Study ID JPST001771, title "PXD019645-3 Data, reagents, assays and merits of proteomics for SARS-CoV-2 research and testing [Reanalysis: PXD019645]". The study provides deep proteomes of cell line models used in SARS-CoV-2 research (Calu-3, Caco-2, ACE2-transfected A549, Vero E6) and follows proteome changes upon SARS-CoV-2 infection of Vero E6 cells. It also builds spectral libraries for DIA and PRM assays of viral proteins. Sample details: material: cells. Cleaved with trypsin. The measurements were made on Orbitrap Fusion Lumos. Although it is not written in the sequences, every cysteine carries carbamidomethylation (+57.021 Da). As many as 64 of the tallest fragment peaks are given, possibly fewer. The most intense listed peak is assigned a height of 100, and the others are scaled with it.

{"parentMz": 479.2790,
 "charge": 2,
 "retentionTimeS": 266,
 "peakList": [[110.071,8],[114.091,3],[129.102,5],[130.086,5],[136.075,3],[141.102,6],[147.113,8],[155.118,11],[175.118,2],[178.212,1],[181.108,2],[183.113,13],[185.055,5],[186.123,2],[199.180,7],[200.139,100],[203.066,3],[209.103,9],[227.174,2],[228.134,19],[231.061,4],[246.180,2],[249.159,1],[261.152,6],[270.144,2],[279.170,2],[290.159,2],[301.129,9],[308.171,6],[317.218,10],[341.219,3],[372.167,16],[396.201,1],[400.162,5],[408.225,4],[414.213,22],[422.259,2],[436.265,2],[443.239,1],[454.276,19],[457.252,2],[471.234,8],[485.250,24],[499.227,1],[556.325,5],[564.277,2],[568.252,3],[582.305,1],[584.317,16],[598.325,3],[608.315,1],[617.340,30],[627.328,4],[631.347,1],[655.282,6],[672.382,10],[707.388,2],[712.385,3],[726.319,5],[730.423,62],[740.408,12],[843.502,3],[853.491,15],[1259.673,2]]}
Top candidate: NILYHAVK
Conf.: 50%
Runners-up: NIIYHAVK (prob. 50%)
Neutral mass: 956.543 Da
Peak annotations for the leading candidate: 147.113 = y1+ +K; 246.180 = y2+ +V; 317.218 = y3+ +A; 454.276 = y4+ +H; 617.340 = y5+ +Y; 730.423 = y6+ +L; 843.502 = y7+ +I; 422.259 = y7++; 228.134 = b2+ +NI; 341.219 = b3+ +L; 129.102 = y1-H2O+; 130.086 = y1-NH3+; 436.265 = y4-H2O+; 200.139 = a2+; 181.108 = int. HA-CO; 199.180 = int. IL-CO; 209.103 = int. HA; 227.174 = int. IL; 301.129 = int. YH; 308.171 = int. HAV; 372.167 = int. YHA; 414.213 = int. LYH; 471.234 = int. YHAV; 485.250 = int. LYHA; 110.071 = imm. H; 136.075 = imm. Y